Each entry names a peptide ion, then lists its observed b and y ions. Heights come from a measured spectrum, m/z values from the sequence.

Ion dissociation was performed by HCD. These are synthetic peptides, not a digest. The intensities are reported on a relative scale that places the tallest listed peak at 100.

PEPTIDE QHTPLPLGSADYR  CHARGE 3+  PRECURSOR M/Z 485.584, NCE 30
175.119 (I=17) "y1"
266.125 (I=9) "b2"
289.158 (I=3) "b5²⁺"
337.685 (I=17) "b6²⁺"
338.182 (I=32) "y2"
367.172 (I=9) "b3"
439.722 (I=13) "y8²⁺"
453.209 (I=13) "y3"
524.246 (I=13) "y4"
577.309 (I=53) "b5"
611.278 (I=17) "y5"
668.300 (I=100) "y6"
781.384 (I=24) "y7"
878.437 (I=13) "y8"

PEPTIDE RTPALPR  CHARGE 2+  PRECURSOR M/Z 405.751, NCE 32
175.119 (I=49) "y1"
258.156 (I=11) "b2"
272.172 (I=21) "y2"
277.176 (I=26) "y5²⁺"
318.695 (I=3) "b6²⁺"
327.700 (I=1) "y6²⁺"
385.256 (I=9) "y3"
426.246 (I=35) "b4"
456.293 (I=13) "y4"
539.330 (I=80) "b5"
553.346 (I=100) "y5"
636.383 (I=16) "b6"
654.393 (I=53) "y6"

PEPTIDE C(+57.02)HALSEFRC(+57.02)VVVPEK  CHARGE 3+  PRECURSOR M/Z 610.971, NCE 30
147.113 (I=46) "y1"
276.155 (I=5) "y2"
298.097 (I=75) "b2"
369.134 (I=29) "b3"
373.208 (I=100) "y3"
472.277 (I=9) "y4"
482.218 (I=12) "b4"
567.310 (I=25) "y9²⁺"
581.250 (I=11) "b9²⁺"
630.784 (I=53) "b10²⁺"
675.348 (I=20) "y11²⁺"
680.318 (I=78) "b11²⁺"
698.293 (I=8) "b6"
729.853 (I=34) "b12²⁺"
731.890 (I=37) "y12²⁺"
767.408 (I=87) "y13²⁺"
842.900 (I=11) "b14²⁺"

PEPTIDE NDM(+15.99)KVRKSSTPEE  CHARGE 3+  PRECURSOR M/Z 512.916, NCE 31
148.060 (I=100) "y1"
230.077 (I=10) "b2"
277.103 (I=7) "y2"
374.156 (I=31) "y3"
377.113 (I=4) "b3"
488.256 (I=4) "b8²⁺"
580.817 (I=27) "y10²⁺"
582.296 (I=67) "b10²⁺"
604.276 (I=4) "b5"
630.822 (I=13) "b11²⁺"
654.335 (I=14) "y11²⁺"
695.343 (I=90) "b12²⁺"
711.848 (I=11) "y12²⁺"

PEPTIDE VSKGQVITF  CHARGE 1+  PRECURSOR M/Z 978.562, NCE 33
187.108 (I=4) "b2"
267.134 (I=7) "y2"
315.203 (I=12) "b3"
372.224 (I=9) "b4"
380.218 (I=4) "y3"
500.283 (I=84) "b5"
599.351 (I=100) "b6"
712.435 (I=60) "b7"
792.461 (I=20) "y7"
813.483 (I=21) "b8"
879.493 (I=7) "y8"

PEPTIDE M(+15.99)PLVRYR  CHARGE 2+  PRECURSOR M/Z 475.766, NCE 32
175.119 (I=100) "y1"
245.095 (I=12) "b2"
338.182 (I=20) "y2"
353.722 (I=12) "y5²⁺"
358.180 (I=13) "b3"
402.248 (I=85) "y6²⁺"
494.283 (I=9) "y3"
593.352 (I=20) "y4"
706.436 (I=20) "y5"
776.412 (I=10) "b6"
803.489 (I=14) "y6"

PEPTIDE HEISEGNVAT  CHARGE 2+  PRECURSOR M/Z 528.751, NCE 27
120.066 (I=14) "y1"
191.103 (I=24) "y2"
267.109 (I=9) "b2"
327.148 (I=3) "b6²⁺"
380.193 (I=7) "b3"
384.170 (I=20) "b7²⁺"
433.704 (I=33) "b8²⁺"
467.225 (I=3) "b4"
469.222 (I=5) "b9²⁺"
596.267 (I=9) "b5"
653.289 (I=8) "b6"
767.332 (I=100) "b7"
866.400 (I=48) "b8"
937.437 (I=8) "b9"

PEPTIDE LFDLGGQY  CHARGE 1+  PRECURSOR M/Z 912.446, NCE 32
261.160 (I=17) "b2"
310.140 (I=7) "y2"
376.187 (I=100) "b3"
424.183 (I=3) "y4"
489.271 (I=4) "b4"
537.267 (I=3) "y5"
546.292 (I=6) "b5"
603.314 (I=5) "b6"
731.372 (I=4) "b7"

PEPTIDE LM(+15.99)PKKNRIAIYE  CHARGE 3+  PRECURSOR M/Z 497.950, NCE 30
148.060 (I=57) "y1"
261.127 (I=10) "b2"
311.124 (I=32) "y2"
442.760 (I=2) "b7²⁺"
499.302 (I=3) "b8²⁺"
534.821 (I=40) "b9²⁺"
567.835 (I=1) "y9²⁺"
591.363 (I=100) "b10²⁺"
616.362 (I=22) "y10²⁺"
672.895 (I=51) "b11²⁺"
1006.568 (I=2) "y8"
1068.635 (I=2) "b9"
1181.719 (I=1) "b10"

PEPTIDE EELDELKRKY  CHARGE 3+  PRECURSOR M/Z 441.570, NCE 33
182.081 (I=4) "y1"
259.092 (I=2) "b2"
297.690 (I=3) "y4²⁺"
310.176 (I=3) "y2"
354.232 (I=21) "y5²⁺"
418.753 (I=21) "y6²⁺"
466.277 (I=14) "y3"
476.267 (I=100) "y7²⁺"
532.809 (I=66) "y8²⁺"
571.314 (I=3) "b9²⁺"
594.372 (I=26) "y4"
597.330 (I=8) "y9²⁺"
707.456 (I=19) "y5"
836.499 (I=9) "y6"
951.526 (I=11) "y7"

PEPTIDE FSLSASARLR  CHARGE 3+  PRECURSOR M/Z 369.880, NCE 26
175.119 (I=4) "y1"
235.108 (I=6) "b2"
288.203 (I=2) "y2"
301.690 (I=1) "y5²⁺"
337.209 (I=4) "y6²⁺"
380.725 (I=30) "y7²⁺"
437.267 (I=64) "y8²⁺"
480.783 (I=100) "y9²⁺"
602.373 (I=1) "y5"
760.442 (I=4) "y7"

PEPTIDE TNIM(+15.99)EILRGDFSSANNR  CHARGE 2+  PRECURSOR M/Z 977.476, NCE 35
175.119 (I=53) "y1"
216.098 (I=100) "b2"
289.162 (I=6) "y2"
329.182 (I=24) "b3"
474.242 (I=12) "y4"
561.274 (I=12) "y5"
648.306 (I=12) "y6"
675.350 (I=29) "y12²⁺"
739.871 (I=12) "y13²⁺"
795.374 (I=88) "y7"
910.401 (I=12) "y8"
967.423 (I=47) "y9"
1159.578 (I=12) "b10"

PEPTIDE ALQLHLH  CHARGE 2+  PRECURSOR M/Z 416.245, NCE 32
156.077 (I=100) "y1"
185.128 (I=45) "b2"
269.161 (I=90) "y2"
313.187 (I=20) "b3"
324.185 (I=5) "y5²⁺"
380.727 (I=17) "y6²⁺"
406.220 (I=66) "y3"
519.304 (I=59) "y4"
563.330 (I=3) "b5"
647.362 (I=58) "y5"
760.446 (I=5) "y6"